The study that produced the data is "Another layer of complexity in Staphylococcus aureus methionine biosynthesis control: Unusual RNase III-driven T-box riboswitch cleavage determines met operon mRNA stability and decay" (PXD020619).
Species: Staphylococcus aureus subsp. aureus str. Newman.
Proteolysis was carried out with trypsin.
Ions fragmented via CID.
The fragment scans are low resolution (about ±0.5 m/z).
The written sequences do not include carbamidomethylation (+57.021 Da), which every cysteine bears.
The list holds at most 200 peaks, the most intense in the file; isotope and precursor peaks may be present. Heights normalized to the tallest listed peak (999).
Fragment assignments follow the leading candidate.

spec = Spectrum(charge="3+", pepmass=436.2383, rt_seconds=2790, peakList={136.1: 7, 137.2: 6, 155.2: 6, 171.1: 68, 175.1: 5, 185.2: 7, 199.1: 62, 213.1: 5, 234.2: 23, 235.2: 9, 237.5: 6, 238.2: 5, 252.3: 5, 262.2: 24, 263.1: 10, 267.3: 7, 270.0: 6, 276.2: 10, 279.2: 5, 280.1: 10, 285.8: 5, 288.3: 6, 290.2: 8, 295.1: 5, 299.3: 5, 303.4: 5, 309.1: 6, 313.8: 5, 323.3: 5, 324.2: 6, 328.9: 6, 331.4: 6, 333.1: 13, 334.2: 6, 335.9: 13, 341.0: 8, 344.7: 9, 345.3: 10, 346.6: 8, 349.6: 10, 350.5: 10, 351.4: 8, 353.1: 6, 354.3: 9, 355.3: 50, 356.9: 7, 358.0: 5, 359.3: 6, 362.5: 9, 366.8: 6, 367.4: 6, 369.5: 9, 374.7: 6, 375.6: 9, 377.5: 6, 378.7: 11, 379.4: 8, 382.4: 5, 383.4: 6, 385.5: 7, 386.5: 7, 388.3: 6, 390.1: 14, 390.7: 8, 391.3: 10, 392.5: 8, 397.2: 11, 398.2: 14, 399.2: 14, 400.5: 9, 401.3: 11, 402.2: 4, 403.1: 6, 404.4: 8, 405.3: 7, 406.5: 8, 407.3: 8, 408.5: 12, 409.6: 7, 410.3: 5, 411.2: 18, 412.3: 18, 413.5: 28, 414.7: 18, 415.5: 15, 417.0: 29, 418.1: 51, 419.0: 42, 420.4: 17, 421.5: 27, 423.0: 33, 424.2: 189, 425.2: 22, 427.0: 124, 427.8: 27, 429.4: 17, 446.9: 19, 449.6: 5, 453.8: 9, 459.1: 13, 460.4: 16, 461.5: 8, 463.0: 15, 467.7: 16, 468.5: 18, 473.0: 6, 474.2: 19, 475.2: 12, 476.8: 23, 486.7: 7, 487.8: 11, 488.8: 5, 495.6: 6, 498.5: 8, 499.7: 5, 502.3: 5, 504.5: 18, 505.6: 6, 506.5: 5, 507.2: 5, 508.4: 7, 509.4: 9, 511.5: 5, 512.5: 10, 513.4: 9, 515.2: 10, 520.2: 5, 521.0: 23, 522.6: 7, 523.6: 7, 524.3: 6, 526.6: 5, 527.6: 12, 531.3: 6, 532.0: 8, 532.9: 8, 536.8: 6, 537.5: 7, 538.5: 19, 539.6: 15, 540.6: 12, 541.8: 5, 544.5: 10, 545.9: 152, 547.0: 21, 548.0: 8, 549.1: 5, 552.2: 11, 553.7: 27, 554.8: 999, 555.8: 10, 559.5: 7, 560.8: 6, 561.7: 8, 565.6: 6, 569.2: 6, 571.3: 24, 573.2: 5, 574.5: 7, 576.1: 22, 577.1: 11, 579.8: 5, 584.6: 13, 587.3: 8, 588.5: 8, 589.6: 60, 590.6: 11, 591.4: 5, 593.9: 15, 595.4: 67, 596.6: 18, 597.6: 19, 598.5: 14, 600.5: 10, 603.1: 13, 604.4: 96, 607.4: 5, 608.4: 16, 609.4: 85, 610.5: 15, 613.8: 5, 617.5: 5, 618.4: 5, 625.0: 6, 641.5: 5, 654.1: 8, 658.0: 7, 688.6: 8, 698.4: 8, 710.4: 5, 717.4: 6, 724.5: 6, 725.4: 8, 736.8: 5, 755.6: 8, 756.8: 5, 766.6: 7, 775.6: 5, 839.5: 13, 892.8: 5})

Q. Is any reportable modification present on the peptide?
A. Yes. Present: a heavy SILAC label on R12.

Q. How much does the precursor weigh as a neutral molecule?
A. The neutral mass is 1305.693 Da, from (m/z − 1.00728) × 3.

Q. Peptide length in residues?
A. The peptide is 12 residues long.

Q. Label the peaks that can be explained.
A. y3 (355.3); y10^2 (554.8); y11^2 (604.4); b2 (199.1); b6 (609.4); b9^2 (476.8); y10-H2O^2 (545.9); y11-H2O^2 (595.4); a2 (171.1); b6+i (610.5)

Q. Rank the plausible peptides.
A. VVTDHGTEIGIR(+10.01) (99%)

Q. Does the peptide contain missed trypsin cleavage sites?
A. None were missed.

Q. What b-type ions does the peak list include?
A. b2, b6 and b9.

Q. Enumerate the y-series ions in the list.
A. y3, y10 and y11.

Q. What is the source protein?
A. Urease accessory protein UreE (ureE, A6QJD1), residues 39 to 50.